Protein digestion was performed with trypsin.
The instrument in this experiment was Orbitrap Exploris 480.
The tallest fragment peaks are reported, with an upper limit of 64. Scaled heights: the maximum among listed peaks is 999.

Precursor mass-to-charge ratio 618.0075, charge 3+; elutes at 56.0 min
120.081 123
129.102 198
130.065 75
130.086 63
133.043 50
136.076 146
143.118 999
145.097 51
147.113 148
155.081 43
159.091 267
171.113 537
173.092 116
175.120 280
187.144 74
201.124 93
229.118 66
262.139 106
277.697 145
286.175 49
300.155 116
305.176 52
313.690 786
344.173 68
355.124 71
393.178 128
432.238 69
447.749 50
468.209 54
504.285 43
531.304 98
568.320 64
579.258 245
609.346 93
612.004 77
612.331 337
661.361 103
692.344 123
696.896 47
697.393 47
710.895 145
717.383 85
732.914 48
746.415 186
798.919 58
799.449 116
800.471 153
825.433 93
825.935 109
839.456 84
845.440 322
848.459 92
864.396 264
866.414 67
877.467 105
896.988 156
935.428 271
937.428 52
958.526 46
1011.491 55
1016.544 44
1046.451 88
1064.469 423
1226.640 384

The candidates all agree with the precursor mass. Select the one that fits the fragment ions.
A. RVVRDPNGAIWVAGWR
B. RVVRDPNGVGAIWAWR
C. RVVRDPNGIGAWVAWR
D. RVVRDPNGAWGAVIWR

Candidate C: RVVRDPNGIGAWVAWR.

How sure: 99%
Explained peaks: 120.081 b2-17^2 | 159.091 W immonium | 175.120 y1 | 305.176 b5-17^2 | 313.690 b5^2 | 344.173 y2-17 | 432.238 y3 | 447.749 b8^2 | 504.285 b9^2 | 531.304 y4 | 568.320 b11^2 | 609.346 b5-17 | 612.004 precursor-18^3 | 612.331 precursor-17^3 | 661.361 b12^2 | 710.895 b13^2 | 717.383 y5 | 746.415 b14^2 | 798.919 y14^2 | 839.456 b15^2 | 845.440 y7 | 848.459 y15^2 | 877.467 b8-17 | 958.526 y8 | 1226.640 y11
Likely interfering peptide: AVEAGDIWMDK [z=2] - 147.113 y1 | 171.113 b2 | 262.139 y2 | 300.155 b3 | 393.178 y3 | 579.258 y4 | 692.344 y5 | 864.396 y7 | 935.428 y8 | 1064.469 y9